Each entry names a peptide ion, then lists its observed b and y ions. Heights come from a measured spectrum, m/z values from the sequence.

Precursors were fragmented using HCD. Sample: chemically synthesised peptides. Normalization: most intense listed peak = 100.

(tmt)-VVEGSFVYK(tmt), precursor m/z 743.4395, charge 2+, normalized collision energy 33
(329.239,100) b1
(376.276,54) y1
(428.307,41) b2
(539.339,47) y2
(557.350,38) b3
(614.371,10) b4
(638.407,18) y3
(701.403,19) b5
(785.476,10) y4
(848.472,18) b6
(872.508,8) y5
(929.529,19) y6
(947.540,14) b7
(1058.572,12) y7
(1110.603,3) b8
(1157.640,16) y8

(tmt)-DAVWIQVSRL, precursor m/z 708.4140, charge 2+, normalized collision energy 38
(132.102,3) y1
(288.203,7) y2
(345.197,78) b1
(375.235,11) y3
(416.234,69) b2
(474.303,8) y4
(515.303,93) b3
(602.362,22) y5
(642.867,31) b9(2+)
(701.382,100) b4
(715.446,20) y6
(814.466,43) b5
(901.525,31) y7
(942.525,33) b6
(1000.594,14) y8
(1041.593,7) b7
(1071.631,37) y9
(1128.625,4) b8

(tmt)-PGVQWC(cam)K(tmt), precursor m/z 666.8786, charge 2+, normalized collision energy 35
(327.223,4) b1
(376.276,75) y1
(384.244,95) b2
(483.313,87) b3
(536.306,100) y2
(611.371,100) b4
(722.386,89) y3
(797.451,27) b5
(850.444,57) y4
(949.513,16) y5
(957.481,16) b6
(1006.534,24) y6

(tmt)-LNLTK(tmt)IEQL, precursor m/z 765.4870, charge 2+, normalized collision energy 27
(260.160,4) y2
(343.254,39) b1
(457.297,15) b2
(514.847,28) b5(2+)
(570.381,12) b3
(571.389,51) b6(2+)
(635.910,100) b7(2+)
(671.429,10) b4
(699.940,94) b8(2+)
(859.545,8) y5
(960.593,17) y6
(1073.677,7) y7
(1187.720,19) y8

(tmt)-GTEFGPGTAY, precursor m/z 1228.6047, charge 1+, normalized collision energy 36
(182.081,2) y1
(253.118,1) y2
(287.192,13) b1
(388.239,24) b2
(508.240,6) y5
(517.282,100) b3
(565.262,2) y6
(664.350,48) b4
(721.372,44) b5
(818.425,4) b6
(875.446,16) b7
(976.494,11) b8
(1047.531,4) b9

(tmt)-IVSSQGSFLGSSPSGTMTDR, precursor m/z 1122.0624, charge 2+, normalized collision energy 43
(175.119,70) y1
(290.146,6) y2
(343.254,100) b1
(391.194,5) y3
(442.323,47) b2
(522.234,7) y4
(529.355,29) b3
(616.387,11) b4
(680.303,8) y6
(744.445,11) b5
(767.335,4) y7
(801.467,11) b6
(864.388,15) y8
(888.499,18) b7
(951.420,5) y9
(1035.567,11) b8
(1038.452,4) y10
(1095.474,9) y11
(1148.651,4) b9
(1205.673,5) b10
(1208.558,4) y12
(1499.679,4) y15